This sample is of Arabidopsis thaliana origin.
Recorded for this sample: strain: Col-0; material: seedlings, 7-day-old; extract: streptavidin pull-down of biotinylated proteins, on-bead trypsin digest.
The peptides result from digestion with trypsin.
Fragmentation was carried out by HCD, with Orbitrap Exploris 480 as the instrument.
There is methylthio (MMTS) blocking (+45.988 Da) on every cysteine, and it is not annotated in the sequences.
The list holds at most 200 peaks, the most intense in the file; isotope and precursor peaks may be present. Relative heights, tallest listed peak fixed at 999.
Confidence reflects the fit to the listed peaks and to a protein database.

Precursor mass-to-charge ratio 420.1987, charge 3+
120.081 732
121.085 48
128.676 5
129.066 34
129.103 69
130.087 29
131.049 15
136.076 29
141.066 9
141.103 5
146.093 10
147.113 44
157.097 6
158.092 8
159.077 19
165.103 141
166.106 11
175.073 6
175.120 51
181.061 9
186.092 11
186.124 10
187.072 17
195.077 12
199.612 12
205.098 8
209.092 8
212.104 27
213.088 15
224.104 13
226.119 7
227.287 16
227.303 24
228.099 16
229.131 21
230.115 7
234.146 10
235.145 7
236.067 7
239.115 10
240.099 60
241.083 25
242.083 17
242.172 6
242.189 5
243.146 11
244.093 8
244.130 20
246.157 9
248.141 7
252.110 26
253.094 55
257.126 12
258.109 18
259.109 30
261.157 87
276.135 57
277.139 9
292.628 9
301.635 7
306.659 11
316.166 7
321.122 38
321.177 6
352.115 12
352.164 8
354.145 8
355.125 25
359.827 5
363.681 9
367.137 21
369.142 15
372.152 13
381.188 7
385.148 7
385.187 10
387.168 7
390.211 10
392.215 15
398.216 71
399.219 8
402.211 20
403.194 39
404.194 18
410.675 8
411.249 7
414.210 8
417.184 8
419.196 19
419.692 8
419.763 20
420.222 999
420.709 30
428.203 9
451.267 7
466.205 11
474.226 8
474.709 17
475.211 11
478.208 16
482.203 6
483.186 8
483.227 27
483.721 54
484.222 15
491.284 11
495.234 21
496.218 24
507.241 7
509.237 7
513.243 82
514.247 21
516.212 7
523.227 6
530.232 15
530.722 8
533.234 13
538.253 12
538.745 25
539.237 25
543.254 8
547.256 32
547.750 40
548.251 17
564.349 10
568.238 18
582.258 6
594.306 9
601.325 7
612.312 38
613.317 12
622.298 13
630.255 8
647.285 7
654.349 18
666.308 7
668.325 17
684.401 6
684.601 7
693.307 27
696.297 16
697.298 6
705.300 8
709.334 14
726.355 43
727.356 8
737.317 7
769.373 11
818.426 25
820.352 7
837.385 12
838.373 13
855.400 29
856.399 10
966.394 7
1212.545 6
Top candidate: FQQENVDHNK (confidence 0.99)
PTMs: none | Elemental formula: C53H79N17O19 | Calculated mass: 1257.5738 Da | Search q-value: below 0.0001 | Observed mass: 1257.574 Da | Residues whose order the peaks leave open: F1-Q2
Assigned peaks:
immonium F 120.081
y2 261.157
y4 513.243
y3 398.216
y1-H2O 129.103
internal QE-H2O 240.099
b2 276.135
internal DH 253.094
y8-NH3²⁺ 483.721
immonium F M+1 121.085
y1 147.113
y6 726.355
y9-NH3²⁺ 547.750
y5 612.312
y9-H2O²⁺ 547.256
b2-NH3 259.109
y1-NH3 130.087
y7 855.400
y8-H2O²⁺ 483.227
internal HN 252.110
y4-NH3 496.218
internal DHN 367.137
y4-H2O 495.234
y4 M+1 514.247
y2-NH3 244.130
internal QE 258.109
y9-NH3²⁺ M+1 548.251
y8-NH3²⁺ M+1 484.222
y6-NH3 709.334
y7-NH3 838.373
b4 533.234
internal QEN 372.152
y3²⁺ 199.612
y4²⁺ 257.126
y5 M+1 613.317
y7-H2O 837.385
y2-H2O 243.146
internal NVDH 466.205
y5²⁺ 306.659
y7 M+1 856.399
y7²⁺ 428.203
b2 M+1 277.139
y5-H2O 594.306
y6²⁺ 363.681
internal QEN-H2O 354.145
internal VDH 352.164
b5-NH3 630.255
y6 M+1 727.356
internal EN 244.093
y3 M+1 399.219
b4-NH3 516.212
b3-NH3 387.168
a2 248.141
b5 647.285
y3-NH3 381.188
internal QE-CO 230.115